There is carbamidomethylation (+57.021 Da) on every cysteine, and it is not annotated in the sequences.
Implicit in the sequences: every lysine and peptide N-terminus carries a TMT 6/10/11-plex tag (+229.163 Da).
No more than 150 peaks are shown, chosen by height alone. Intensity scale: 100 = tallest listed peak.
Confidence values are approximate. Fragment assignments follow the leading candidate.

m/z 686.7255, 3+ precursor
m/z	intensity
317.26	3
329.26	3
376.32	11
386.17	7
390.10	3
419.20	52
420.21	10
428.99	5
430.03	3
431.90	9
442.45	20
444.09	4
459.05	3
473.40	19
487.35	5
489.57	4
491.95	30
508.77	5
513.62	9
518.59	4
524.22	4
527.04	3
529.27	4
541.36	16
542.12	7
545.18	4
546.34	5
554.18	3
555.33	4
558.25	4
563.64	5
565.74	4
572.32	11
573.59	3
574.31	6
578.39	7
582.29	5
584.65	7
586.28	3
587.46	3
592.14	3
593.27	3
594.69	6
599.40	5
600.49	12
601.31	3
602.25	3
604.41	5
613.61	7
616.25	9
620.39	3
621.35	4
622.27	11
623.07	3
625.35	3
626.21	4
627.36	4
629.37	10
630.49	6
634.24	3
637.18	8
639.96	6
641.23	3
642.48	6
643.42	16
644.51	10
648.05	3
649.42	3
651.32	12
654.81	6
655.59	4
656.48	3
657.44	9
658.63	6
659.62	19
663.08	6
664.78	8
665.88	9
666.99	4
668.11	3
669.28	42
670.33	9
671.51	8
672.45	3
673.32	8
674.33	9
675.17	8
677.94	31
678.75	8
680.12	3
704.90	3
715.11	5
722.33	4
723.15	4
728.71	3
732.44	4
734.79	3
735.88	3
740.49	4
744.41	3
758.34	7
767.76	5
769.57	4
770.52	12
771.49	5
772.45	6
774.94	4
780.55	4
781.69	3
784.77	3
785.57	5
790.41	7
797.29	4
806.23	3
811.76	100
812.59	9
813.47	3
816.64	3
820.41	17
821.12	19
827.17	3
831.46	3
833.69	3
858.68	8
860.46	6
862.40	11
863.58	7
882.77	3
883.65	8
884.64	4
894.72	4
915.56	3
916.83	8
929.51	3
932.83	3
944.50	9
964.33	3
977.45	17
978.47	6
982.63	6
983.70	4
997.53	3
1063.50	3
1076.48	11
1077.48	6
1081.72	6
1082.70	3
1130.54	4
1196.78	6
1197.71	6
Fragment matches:
419.20 → y3 +PFR
862.40 → y7
431.90 → y7²⁺
977.45 → y8 +D
1076.48 → y9 +V
317.26 → b1 +S
657.44 → b5
770.52 → b6 +L
883.65 → b7 +L
442.45 → b7²⁺
982.63 → b8 +V
491.95 → b8²⁺
1081.72 → b9 +V
541.36 → b9²⁺
1196.78 → b10 +D
820.41 → b14²⁺
811.76 → b14-H2O²⁺
629.37 → a5
420.21 → y3+i
771.49 → b6+i
863.58 → y7+i
884.64 → b7+i
978.47 → y8+i
983.70 → b8+i
1077.48 → y9+i
1082.70 → b9+i
1197.71 → b10+i
Best match: SAGVLLLVVDPCSVPFR (probable, 90%)
Share of listed intensity explained: 35%; Backbone bonds with an ion: 8 of 16; Source protein: Cell surface hyaluronidase CEMIP2 (CEMIP2, Q9UHN6); Protein positions: 1242-1258; Species: Homo sapiens; Neutral mass: 2057.155 Da

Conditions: The sample originates from Homo sapiens. Proteins were digested with trypsin. Precursors were fragmented using CID; instrument: Orbitrap Fusion Lumos. MS2 resolution: low (0.5 m/z tolerance).